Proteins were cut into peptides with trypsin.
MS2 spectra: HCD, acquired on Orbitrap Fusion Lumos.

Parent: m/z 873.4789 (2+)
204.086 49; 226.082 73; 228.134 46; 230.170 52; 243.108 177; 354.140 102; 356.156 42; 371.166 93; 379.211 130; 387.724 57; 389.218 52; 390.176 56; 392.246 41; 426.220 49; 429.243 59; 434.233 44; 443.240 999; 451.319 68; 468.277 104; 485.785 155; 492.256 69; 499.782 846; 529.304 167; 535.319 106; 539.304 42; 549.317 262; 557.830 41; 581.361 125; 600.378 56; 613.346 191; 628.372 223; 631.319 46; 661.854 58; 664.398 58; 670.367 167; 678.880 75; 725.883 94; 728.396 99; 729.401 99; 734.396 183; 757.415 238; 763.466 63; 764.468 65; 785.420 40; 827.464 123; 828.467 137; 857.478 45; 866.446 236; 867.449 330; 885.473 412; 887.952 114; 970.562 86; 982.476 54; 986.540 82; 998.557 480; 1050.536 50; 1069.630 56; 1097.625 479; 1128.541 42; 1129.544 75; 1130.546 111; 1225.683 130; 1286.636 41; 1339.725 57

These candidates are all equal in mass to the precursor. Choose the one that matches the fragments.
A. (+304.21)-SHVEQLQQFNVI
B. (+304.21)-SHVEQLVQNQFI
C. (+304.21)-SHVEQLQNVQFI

Option B. The number of matched b and y ions is 7 for A, 14 for B and 10 for C.

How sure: 99%
Labelled peaks: 228.134 = internal VQ | 243.108 = internal QN | 371.166 = internal QNQ | 389.218 = y3-H2O | 390.176 = internal NQF | 392.246 = b1 | 499.782 = b6^2+ | 529.304 = b2 | 549.317 = b7^2+ | 600.378 = a3 | 613.346 = b8^2+ | 628.372 = b3 | 661.854 = b9-NH3^2+ | 670.367 = b9^2+ | 725.883 = b10-NH3^2+ | 734.396 = b10^2+ | 757.415 = b4 | 857.478 = a5 | 885.473 = b5 | 970.562 = a6 | 998.557 = b6 | 1069.630 = a7 | 1097.625 = b7 | 1225.683 = b8 | 1339.725 = b9